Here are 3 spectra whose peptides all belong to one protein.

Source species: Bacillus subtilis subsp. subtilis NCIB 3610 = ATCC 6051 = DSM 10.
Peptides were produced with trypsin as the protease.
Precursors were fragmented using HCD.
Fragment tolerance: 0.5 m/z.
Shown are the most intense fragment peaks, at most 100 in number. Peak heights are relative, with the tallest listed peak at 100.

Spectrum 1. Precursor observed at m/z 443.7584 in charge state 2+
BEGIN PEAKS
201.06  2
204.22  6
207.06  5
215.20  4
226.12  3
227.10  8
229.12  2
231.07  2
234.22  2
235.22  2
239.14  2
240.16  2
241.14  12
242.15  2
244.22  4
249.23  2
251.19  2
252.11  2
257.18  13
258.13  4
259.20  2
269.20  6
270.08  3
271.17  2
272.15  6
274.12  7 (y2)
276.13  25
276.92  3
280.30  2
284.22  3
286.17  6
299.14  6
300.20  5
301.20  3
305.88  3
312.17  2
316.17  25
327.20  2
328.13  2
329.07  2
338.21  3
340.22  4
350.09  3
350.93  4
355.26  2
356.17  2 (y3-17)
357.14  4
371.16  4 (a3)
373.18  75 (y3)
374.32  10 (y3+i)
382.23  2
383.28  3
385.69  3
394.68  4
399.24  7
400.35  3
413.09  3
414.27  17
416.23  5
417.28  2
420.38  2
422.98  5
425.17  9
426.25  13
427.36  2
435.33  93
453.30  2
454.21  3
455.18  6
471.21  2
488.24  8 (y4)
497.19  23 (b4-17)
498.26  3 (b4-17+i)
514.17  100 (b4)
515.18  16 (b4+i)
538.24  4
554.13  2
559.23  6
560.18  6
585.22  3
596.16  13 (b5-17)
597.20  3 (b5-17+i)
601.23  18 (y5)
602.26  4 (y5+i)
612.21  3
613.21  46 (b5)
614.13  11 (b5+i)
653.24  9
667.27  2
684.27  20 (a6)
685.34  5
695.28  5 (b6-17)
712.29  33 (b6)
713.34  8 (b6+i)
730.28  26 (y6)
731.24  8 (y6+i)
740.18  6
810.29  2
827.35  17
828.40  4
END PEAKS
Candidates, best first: {"RELDVVR": "99%"}

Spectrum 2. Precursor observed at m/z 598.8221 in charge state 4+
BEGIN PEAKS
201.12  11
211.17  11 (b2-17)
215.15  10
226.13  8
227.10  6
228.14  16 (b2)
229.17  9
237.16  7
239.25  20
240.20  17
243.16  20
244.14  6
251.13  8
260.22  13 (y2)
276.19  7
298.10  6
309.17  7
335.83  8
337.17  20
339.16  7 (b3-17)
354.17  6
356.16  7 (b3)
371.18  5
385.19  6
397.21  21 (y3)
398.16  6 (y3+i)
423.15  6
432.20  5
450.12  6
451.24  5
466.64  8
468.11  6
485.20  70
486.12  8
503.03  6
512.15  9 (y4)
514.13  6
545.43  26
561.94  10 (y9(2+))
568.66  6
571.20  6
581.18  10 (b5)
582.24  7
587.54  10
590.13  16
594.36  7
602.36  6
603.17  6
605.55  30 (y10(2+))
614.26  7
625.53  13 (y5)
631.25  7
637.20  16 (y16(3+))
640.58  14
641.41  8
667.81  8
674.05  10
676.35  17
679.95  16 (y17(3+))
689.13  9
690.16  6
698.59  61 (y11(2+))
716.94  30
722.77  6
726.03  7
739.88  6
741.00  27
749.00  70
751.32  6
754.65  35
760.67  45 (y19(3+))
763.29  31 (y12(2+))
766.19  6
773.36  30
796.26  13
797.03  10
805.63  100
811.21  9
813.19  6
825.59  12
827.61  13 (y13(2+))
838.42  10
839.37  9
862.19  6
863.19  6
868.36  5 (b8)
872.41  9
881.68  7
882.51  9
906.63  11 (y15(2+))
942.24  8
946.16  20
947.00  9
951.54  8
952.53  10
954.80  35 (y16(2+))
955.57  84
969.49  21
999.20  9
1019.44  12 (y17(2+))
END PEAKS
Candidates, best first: {"LNQKPSAEEWSIREVLDHLK": "99%"}

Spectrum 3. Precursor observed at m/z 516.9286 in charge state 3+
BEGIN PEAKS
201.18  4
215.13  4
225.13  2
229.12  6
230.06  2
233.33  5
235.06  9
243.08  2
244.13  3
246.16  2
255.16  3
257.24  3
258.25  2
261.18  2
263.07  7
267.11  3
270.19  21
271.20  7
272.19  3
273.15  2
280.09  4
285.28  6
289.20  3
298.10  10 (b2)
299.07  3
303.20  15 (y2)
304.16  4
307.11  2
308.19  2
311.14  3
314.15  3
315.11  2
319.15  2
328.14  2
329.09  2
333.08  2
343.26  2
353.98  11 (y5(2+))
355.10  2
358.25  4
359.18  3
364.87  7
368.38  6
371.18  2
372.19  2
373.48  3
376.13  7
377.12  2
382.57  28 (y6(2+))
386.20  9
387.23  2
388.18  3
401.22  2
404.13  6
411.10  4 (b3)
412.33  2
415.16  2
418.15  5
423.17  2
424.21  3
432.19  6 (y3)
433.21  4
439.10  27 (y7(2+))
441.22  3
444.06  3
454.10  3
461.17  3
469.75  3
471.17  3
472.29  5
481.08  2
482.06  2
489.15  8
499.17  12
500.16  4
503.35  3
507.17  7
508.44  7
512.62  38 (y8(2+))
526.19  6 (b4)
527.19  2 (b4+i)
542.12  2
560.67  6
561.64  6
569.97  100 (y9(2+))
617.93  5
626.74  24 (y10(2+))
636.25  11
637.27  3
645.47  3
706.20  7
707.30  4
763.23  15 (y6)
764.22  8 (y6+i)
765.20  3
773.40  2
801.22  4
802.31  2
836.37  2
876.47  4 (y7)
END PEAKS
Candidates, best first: {"(pyro)-QWIDFIGHHEKR": "99%"}

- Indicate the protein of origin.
  Uncharacterized protein YuaE (yuaE, O32078).

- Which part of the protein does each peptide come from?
  LNQKPSAEEWSIREVLDHLK (23-42), RELDVVR (99-105), QWIDFIGHHEKR (136-147).

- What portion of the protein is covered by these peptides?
  The peptides include 39 of the 162 residues of the protein (24%).